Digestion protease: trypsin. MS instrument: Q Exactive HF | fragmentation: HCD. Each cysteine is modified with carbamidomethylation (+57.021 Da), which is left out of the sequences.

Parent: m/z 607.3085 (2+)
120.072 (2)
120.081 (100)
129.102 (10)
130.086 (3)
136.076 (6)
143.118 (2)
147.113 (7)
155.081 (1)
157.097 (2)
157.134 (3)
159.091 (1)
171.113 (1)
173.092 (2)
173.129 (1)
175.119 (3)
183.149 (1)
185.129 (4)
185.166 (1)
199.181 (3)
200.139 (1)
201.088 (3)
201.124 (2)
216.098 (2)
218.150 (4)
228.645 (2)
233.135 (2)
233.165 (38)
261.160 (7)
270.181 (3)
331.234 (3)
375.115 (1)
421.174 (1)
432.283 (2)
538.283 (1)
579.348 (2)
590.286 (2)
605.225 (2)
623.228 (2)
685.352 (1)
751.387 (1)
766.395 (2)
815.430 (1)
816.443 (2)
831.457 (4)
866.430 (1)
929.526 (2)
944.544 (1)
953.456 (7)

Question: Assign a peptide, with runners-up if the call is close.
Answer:
* FLSDGDFTIAK - firm, 99%

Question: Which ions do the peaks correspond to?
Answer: 120.08 immonium F | 129.10 y1-18 | 130.09 y1-17 | 147.11 y1 | 157.13 int(IA-28) | 185.13 int(IA) | 200.14 y2-18 | 201.12 y2-17 | 218.15 y2 | 233.17 a2 | 261.16 b2 | 331.23 y3 | 375.12 int(SDGD) | 421.17 int(GDFT) | 432.28 y4 | 579.35 y5 | 866.43 y8 | 953.46 y9

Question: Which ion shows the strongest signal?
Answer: The peak at m/z 120.081 is immonium F: the immonium ion of phenylalanine.

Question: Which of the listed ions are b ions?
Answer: b2.

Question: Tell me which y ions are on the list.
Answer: y1, y2, y3, y4, y5, y8 and y9.

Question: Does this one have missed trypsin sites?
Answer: No site was missed.